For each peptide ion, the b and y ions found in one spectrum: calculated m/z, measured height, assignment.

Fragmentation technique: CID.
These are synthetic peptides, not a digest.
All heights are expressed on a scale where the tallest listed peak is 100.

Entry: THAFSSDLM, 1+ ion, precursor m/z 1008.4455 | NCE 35
310.151	7 "b3"
457.219	10 "b4"
544.251	6 "b5"
631.283	6 "b6"
699.302	6 "y6"
746.310	44 "b7"
770.339	7 "y7"
859.394	100 "b8"
907.398	3 "y8"

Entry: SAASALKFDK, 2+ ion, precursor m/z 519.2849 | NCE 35
159.076	10 "b2"
230.114	9 "b3"
262.140	5 "y2"
317.146	3 "b4"
325.697	2 "y5^2"
361.216	3 "y6^2"
388.183	5 "b5"
404.732	20 "y7^2"
409.208	21 "y3"
440.250	100 "y8^2"
475.769	17 "y9^2"
501.267	11 "b6"
537.303	16 "y4"
629.362	2 "b7"
650.387	29 "y5"
721.424	27 "y6"
776.430	6 "b8"
808.456	42 "y7"
879.493	35 "y8"
891.457	24 "b9"

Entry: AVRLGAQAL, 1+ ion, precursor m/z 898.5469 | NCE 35
327.214	32 "b3"
440.298	11 "b4"
497.319	11 "b5"
568.357	21 "b6"
572.340	21 "y6"
696.415	58 "b7"
728.441	26 "y7"
767.452	100 "b8"
827.510	5 "y8"